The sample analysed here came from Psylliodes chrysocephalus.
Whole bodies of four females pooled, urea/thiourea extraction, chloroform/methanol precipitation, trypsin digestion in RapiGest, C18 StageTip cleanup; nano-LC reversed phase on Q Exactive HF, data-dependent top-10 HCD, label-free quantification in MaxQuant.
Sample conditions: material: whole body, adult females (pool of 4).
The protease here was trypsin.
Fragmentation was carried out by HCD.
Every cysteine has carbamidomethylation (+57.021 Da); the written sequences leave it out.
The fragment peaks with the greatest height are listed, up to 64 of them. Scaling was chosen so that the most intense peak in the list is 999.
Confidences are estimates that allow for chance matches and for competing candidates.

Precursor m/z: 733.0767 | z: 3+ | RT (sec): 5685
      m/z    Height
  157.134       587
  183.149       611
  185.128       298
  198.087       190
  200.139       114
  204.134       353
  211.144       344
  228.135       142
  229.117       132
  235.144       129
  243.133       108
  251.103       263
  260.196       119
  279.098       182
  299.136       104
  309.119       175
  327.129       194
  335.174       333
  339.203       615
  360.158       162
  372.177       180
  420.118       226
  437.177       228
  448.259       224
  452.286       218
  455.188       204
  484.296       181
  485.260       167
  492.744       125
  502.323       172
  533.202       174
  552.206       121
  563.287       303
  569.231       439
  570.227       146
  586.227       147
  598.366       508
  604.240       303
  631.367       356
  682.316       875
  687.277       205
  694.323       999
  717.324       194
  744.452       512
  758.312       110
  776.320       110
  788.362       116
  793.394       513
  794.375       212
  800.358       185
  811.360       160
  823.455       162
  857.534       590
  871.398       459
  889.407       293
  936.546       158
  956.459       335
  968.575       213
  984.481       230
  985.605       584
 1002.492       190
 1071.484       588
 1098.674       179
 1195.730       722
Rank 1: AISGCDIATLPIQLIEELIK, high
Calculated monoisotopic mass: 2196.2076 Da | Precursor error: +0.3 ppm | Observed mass: 2196.208 Da | Order taken from the database: A1-I2, S3-D6, I12-Q13, E17-L18, I19-K20
Explained peaks: a2 (157.134); b2 (185.128); y2 (260.196); internal PIQ (339.203); internal IEE (372.177); internal SGCD (420.118); internal LPIQ (452.286); y8-H2O(2+) (484.296); internal LIEE (485.260); y4 (502.323); b6-H2O (586.227); y10(2+) (598.366); b6 (604.240); y5 (631.367); b7 (717.324); y6 (744.452); b8 (788.362); y7 (857.534); b9-H2O (871.398); b9 (889.407); y8-NH3 (968.575); b10-H2O (984.481); b10 (1002.492); y9 (1098.674); y10 (1195.730)